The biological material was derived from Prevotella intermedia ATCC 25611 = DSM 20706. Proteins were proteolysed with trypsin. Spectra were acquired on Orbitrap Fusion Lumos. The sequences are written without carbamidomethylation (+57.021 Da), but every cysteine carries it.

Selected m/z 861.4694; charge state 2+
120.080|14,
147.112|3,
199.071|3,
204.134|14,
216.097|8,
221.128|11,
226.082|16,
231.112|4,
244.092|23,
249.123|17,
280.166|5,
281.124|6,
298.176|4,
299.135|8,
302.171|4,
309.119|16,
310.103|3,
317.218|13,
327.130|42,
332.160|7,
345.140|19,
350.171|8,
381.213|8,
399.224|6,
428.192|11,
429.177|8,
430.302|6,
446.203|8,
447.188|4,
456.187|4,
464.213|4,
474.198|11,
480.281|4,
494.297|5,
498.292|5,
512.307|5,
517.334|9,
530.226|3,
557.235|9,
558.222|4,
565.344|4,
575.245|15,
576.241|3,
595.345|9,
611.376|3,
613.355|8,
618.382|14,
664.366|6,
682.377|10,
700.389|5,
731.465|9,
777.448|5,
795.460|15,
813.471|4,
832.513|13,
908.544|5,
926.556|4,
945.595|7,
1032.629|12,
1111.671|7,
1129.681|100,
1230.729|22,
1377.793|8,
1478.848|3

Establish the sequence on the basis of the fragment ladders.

Neutral mass 1720.924 Da (precursor m/z 861.4694, 2+).

y ions: C-terminus first, starting mass water plus a proton (19.018):
y1 147.112: +128.094 = K
y2 204.134: +57.022 = G
y3 317.218: +113.084 = L/I
y4 430.302: +113.084 = L/I
y5 517.334: +87.032 = S
y6 618.382: +101.048 = T
y7 731.465: +113.083 = L/I
y8 832.513: +101.048 = T
y9 945.595: +113.082 = L/I
y10 1032.629: +87.034 = S
y11 1129.681: +97.052 = P
y12 1230.729: +101.048 = T
y13 1377.793: +147.064 = F
y14 1478.848: +101.055 = T
Taking the last y ion from MH+ leaves 243.08 = tentatively D + Q, or E + N, or G + W, order unknown

Start at 1.007 (a proton) and follow the b series from the N-terminus:
b2 244.092: +243.085 = tentatively D + Q, or E + N, or G + W, order unknown
b3 345.140: +101.048 = T

The steps fix [gap 243.085]TFTPSLTLTSLLGK, where a mass stands for residues that they leave open. I and L are not distinguished.

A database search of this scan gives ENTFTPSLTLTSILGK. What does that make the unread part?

243.085: EN, 243.086 by calculation
Total: 1720.925 Da calculated, 1720.924 Da from the precursor.

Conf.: 99%
Identified fragments: 120.080 is immonium F | 147.112 is y1 | 204.134 is y2 | 216.097 is a2 | 221.128 is internal TF-CO | 226.082 is b2-H2O | 231.112 is internal TF-H2O | 244.092 is b2 | 249.123 is internal TF | 280.166 is internal PSL-H2O | 298.176 is internal PSL | 302.171 is internal SLT | 317.218 is y3 | 327.130 is b3-H2O | 332.160 is internal TFT-H2O | 345.140 is b3 | 350.171 is internal TFT | 399.224 is internal TPSL | 430.302 is y4 | 464.213 is internal NTFT | 474.198 is b4-H2O | 512.307 is internal PSLTL | 517.334 is y5 | 565.344 is y11++ | 575.245 is b5-H2O | 613.355 is internal PSLTLT | 618.382 is y6 | 731.465 is y7 | 832.513 is y8 | 945.595 is y9 | 1032.629 is y10 | 1111.671 is y11-H2O | 1129.681 is y11 | 1230.729 is y12 | 1377.793 is y13 | 1478.848 is y14